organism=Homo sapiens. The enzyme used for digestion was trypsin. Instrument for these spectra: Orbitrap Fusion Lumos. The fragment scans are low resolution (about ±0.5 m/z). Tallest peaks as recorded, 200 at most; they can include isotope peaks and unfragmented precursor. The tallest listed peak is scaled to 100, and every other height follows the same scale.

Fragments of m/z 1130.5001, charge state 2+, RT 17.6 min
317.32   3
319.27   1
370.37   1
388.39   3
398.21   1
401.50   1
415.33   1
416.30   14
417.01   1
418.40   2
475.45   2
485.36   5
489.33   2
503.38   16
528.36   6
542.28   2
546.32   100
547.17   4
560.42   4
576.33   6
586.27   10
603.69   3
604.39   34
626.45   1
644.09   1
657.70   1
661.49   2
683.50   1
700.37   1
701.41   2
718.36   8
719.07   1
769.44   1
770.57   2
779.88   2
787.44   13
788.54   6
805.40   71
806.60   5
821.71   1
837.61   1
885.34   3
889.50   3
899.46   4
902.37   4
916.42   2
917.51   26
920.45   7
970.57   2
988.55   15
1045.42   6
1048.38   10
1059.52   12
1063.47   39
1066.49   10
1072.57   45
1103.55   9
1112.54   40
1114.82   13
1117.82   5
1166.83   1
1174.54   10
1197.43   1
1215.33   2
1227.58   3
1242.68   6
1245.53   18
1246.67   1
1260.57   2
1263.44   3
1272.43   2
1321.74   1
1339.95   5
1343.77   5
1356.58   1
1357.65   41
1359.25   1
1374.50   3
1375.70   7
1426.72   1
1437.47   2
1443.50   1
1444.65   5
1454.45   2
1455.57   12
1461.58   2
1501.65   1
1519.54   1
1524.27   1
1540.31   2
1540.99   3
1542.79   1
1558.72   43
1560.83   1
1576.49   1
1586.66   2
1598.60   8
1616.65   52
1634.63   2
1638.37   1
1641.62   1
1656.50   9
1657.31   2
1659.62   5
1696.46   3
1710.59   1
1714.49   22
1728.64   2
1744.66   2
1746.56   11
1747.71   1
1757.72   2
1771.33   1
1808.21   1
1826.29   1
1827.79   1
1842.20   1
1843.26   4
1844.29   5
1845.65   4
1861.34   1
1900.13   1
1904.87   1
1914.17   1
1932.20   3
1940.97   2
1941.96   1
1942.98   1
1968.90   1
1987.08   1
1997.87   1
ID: [TMT6plex]-SVSTPSEAGS[Phospho]QDSGDGAVGSR 95%
Formula: C83[13C]4H144N26[15N]O41P
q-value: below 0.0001
Protein match: Cytoplasmic dynein 1 intermediate chain 2 (DYNC1I2, Q13409)
Protein positions: 92-112
Protein's organism: Homo sapiens
What each peak is: 317.32 b1, 388.39 a2, 416.30 b2, 418.40 y4, 475.45 a3, 485.36 b3-H2O, 503.38 b3, 528.36 y6-H2O, 546.32 y6, 547.17 y6 M+1, 576.33 a4, 586.27 b4-H2O, 604.39 b4, 661.49 y7, 718.36 y8, 787.44 y9-H2O, 805.40 y9, 889.50 a7, 899.46 b7-H2O, 902.37 y10-H2O, 917.51 b7, 920.45 y10, 970.57 b8-H2O, 988.55 b8, 1045.42 b9, 1048.38 y11, 1174.54 y13-H3PO4, 1242.68 b11-H3PO4, 1245.53 y14-H3PO4, 1246.67 y14-H3PO4 M+1, 1357.65 b12-H3PO4, 1374.50 y15-H3PO4, 1444.65 b13-H3PO4, 1455.57 b12 or y15-NH3, 1461.58 y16-H3PO4, 1558.72 y17-H3PO4, 1616.65 b15-H3PO4, 1656.50 y17, 1657.31 y17 M+1, 1659.62 y18-H3PO4, 1744.66 b17-H3PO4